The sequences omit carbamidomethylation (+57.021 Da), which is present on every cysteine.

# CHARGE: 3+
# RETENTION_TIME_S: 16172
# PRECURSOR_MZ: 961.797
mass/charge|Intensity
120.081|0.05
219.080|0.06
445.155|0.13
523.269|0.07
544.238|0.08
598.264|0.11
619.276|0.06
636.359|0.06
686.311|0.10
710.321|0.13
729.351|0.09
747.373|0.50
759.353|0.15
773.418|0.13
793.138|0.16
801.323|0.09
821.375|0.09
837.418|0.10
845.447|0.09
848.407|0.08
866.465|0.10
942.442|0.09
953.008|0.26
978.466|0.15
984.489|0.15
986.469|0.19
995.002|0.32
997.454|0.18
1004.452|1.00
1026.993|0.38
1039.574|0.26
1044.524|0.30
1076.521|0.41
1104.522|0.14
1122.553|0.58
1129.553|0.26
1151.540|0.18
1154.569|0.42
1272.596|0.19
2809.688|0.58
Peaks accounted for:
837.418 → y6
984.489 → y7
1026.993 → y16++
1076.521 → y17++
1154.569 → y19++
636.359 → y5-CH4SO
773.418 → y6-CH4SO
1044.524 → y17-CH4SO++
219.080 → a2
120.081 → imm(F)
Matches: {"DMTDLGVVSLEMETHQIFHLM(ox)HQR": 0.60, "something unlisted": 0.40}

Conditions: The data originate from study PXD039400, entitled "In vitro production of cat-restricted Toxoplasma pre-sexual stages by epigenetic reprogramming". The study covers Homo sapiens and Toxoplasma gondii RH. Protease: trypsin. Acquired on Q Exactive HF.